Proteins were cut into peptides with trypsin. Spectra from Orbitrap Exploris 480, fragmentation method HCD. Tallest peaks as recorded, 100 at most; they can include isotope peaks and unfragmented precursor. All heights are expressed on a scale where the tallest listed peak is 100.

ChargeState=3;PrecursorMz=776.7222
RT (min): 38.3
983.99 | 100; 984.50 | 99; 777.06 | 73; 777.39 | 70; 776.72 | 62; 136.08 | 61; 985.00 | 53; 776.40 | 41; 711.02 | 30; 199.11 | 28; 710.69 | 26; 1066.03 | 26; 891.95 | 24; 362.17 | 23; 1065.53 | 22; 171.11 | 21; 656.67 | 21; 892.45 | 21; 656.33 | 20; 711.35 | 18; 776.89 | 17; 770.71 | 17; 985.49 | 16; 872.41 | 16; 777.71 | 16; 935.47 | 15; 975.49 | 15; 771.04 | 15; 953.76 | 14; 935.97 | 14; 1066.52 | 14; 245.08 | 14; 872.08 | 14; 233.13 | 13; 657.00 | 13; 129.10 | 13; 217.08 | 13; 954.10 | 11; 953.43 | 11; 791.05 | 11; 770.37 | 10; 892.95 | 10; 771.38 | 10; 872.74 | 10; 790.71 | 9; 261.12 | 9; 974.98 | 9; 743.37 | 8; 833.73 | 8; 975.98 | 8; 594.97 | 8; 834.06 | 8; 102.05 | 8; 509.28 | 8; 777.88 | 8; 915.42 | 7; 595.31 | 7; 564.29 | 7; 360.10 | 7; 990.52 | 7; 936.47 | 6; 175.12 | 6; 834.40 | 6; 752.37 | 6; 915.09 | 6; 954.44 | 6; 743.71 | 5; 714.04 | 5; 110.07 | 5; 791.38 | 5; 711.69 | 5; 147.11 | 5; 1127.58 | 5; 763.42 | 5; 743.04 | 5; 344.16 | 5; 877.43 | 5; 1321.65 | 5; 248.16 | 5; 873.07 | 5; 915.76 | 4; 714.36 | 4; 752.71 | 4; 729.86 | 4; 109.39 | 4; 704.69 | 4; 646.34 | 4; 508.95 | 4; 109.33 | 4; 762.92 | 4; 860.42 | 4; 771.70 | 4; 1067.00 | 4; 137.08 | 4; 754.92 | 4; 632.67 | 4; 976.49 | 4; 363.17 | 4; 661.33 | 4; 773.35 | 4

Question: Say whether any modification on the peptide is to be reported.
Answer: No.

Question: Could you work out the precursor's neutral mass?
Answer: The neutral mass is 2327.145 Da, from (m/z − 1.00728) × 3.

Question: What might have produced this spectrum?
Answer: {"TPYPSPNIHGHHLQQQSSATK": "confident"}

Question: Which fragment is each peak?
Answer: 110.07 -> imm. H; 129.10 -> y1-H2O; 136.08 -> imm. Y; 137.08 -> imm. Y M+1; 147.11 -> y1; 171.11 -> a2; 199.11 -> b2; 233.13 -> int(PY-CO); 248.16 -> y2; 261.12 -> int(PY); 344.16 -> b3-H2O; 362.17 -> b3; 363.17 -> b3 M+1; 564.29 -> y10^2; 656.33 -> y18^3; 656.67 -> y18^3 M+1; 657.00 -> y18^3 M+2; 661.33 -> y12^2; 710.69 -> y19^3; 711.02 -> y19^3 M+1; 711.35 -> y19^3 M+2; 711.69 -> y19^3 M+3; 729.86 -> y13^2; 743.04 -> y20^3; 743.37 -> y20^3 M+1; 743.71 -> y20^3 M+2; 776.72 -> precursor^3; 777.06 -> precursor^3 M+1; 777.39 -> precursor^3 M+2; 777.71 -> precursor^3 M+3; 860.42 -> y8-NH3; 877.43 -> y8; 891.95 -> y16^2; 892.45 -> y16^2 M+1; 892.95 -> y16^2 M+2; 935.47 -> y17^2; 935.97 -> y17^2 M+1; 936.47 -> y17^2 M+2; 974.98 -> y18-H2O^2; 975.49 -> y18-NH3^2; 983.99 -> y18^2; 984.50 -> y18^2 M+1; 985.00 -> y18^2 M+2; 985.49 -> y18^2 M+3; 990.52 -> y9; 1065.53 -> y19^2; 1066.03 -> y19^2 M+1; 1066.52 -> y19^2 M+2; 1127.58 -> y10; 1321.65 -> y12